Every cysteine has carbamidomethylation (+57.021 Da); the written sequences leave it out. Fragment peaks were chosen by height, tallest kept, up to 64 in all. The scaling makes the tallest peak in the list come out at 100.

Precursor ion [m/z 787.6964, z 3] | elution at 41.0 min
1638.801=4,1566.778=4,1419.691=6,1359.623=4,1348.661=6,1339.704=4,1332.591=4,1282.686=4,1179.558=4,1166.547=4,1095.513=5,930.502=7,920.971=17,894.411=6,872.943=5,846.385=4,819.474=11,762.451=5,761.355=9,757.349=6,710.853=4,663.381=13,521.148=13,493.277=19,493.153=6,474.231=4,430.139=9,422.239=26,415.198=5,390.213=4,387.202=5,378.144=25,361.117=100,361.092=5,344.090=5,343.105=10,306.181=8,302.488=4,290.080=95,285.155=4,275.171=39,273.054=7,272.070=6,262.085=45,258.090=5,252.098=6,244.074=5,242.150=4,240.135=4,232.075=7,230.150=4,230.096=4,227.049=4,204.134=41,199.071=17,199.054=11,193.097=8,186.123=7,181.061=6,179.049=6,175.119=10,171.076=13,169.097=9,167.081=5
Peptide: no reliable match
Observed mass: 2360.067 Da

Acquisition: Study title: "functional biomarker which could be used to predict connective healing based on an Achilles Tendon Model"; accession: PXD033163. This sample is of Homo sapiens origin. Conditions of this sample: material: Achilles tendon biopsy; clinical group: acute Achilles tendon rupture; method: C18 nanoLC, Q Exactive HF, data-dependent HCD. Proteolysis: trypsin. The experiment used HCD for fragmentation.